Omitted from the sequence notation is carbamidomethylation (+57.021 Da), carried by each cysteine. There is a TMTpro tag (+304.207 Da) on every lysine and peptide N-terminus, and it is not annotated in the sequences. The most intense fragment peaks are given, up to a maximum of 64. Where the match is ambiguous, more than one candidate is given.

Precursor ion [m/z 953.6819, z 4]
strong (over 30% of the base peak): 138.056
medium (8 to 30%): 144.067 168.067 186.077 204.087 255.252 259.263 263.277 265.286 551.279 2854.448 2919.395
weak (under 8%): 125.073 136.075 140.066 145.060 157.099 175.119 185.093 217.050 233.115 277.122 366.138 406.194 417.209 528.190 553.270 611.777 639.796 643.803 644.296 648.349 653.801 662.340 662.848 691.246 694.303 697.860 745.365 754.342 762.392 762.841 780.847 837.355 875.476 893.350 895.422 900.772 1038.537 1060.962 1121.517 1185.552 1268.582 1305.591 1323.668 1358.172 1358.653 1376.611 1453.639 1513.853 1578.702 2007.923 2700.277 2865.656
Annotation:
- 175.12: y1
- 648.35: y5
- 762.39: y6
- 875.48: y7
- 1038.54: y8
- 1323.67: y11
- 662.34: y11(2+)
- 697.86: y12(2+)
- 551.28: b2
- 745.37: y6-17
- 1305.59: b9-17
- 1376.61: b10-17
- 138.06: ox HexNAc fragment
- 144.07: ox HexNAc fragment
- 168.07: ox HexNAc-2H2O
- 186.08: ox HexNAc-H2O
- 204.09: ox HexNAc
- 366.14: ox HexHexNAc
- 528.19: ox Hex2HexNAc
- 1358.65: Y0(2+)
- 2919.40: Y1
- 157.10: PS-28 internal
- 185.09: PS internal
- 136.08: immonium Y
Interpretation: MDPPCTN(HexNAc3Hex3)TTAPSTYLNNPYVR
Estimated probability: 90%
PTMs: an N-glycan of composition HexNAc3Hex3 on N7
Chemical formula: C153[13C]7H252N32[15N]2O68S2
Mass error: +1.6 ppm
Explained intensity: 65%
Neutral mass: 3810.698 Da
Residues whose order the peaks leave open: M1-D2, P3-T9, P11-T13, N17-V20

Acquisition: The origin of the sample is Cricetulus griseus. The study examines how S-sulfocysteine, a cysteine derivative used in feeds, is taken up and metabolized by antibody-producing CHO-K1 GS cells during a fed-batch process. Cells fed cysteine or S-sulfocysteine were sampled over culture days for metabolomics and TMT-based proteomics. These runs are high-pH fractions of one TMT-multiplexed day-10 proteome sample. Sample conditions: run type: fraction series; strain: CHO-K1 GS; material: cells; extract: tryptic peptides, high pH reversed-phase fraction; fraction: fraction 2. The protease used was trypsin. The data come from timsTOF Pro.